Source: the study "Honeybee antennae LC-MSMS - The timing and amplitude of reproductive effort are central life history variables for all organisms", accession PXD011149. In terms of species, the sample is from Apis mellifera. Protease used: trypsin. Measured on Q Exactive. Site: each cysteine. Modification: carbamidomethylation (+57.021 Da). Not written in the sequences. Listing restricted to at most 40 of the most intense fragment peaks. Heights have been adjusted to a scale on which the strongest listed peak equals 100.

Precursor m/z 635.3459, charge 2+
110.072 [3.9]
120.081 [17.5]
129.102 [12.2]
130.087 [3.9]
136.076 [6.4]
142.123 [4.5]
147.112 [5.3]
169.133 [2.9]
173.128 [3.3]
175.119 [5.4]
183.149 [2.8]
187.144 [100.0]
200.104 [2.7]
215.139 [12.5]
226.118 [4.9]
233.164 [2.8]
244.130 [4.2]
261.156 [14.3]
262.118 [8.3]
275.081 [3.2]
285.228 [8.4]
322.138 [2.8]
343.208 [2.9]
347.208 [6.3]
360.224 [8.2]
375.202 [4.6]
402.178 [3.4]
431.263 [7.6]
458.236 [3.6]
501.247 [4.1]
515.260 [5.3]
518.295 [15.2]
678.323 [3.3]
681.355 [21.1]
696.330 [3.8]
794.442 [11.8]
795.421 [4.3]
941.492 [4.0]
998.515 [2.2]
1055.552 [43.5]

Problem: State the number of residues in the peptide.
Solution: It contains 12 residues.

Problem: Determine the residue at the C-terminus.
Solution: K = lysine.

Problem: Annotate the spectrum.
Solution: {"y1+ +K": 147.112, "y2+ +N": 261.156, "y3+ +V": 360.224, "y4+ +A": 431.263, "y5+ +S": 518.295, "y6+ +Y": 681.355, "y7+ +L": 794.442, "y9+ +GF": 998.515, "y10+ +G": 1055.552, "b2+ +TL": 215.139, "y1-H2O+": 129.102, "y1-NH3+": 130.087, "y2-NH3+": 244.130, "b5-H2O+": 458.236, "a2+": 187.144, "internal GGF": 262.118, "internal YSA": 322.138, "internal LGGF": 375.202, "immonium F": 120.081, "immonium Y": 136.076}

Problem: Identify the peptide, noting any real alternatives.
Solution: TLGGFLYSAVNK, firm, 99%